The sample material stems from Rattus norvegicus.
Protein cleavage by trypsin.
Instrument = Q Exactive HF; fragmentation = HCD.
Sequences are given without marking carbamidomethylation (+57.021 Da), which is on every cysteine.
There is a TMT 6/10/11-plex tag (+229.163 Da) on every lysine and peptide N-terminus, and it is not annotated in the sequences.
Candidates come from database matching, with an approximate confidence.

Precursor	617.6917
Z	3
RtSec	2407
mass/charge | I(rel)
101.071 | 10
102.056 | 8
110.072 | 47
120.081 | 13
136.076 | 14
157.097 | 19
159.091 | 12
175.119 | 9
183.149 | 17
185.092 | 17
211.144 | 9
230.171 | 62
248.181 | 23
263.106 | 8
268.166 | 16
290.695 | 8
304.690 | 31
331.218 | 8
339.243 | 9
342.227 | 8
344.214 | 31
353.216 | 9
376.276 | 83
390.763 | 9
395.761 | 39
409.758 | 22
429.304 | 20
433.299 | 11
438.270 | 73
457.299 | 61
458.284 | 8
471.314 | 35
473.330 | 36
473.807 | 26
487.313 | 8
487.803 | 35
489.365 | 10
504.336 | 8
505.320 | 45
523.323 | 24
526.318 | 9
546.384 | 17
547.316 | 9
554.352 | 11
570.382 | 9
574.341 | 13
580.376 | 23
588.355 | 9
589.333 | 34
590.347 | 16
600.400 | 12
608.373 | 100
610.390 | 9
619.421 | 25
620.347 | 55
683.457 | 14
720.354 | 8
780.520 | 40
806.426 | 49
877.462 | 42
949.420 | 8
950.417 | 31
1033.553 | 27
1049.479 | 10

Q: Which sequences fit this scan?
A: LQHPLGVAWDEK
Assignment confidence: confident
Other contenders: none close

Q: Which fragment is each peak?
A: {"376.28": "y1", "505.32": "y2", "620.35": "y3", "806.43": "y4", "877.46": "y5", "1033.55": "y7", "471.31": "b2", "608.37": "b3", "304.69": "b3(2+)", "353.22": "b4(2+)", "409.76": "b5(2+)", "438.27": "b6(2+)", "487.80": "b7(2+)", "523.32": "b8(2+)", "487.31": "y2-H2O", "344.21": "b4-H2O(2+)", "580.38": "a3", "157.10": "int. GV", "183.15": "int. PL-CO", "211.14": "int. PL", "268.17": "int. PLG", "101.07": "imm. Q", "102.06": "imm. E", "110.07": "imm. H", "159.09": "imm. W", "230.17": "tag ion"}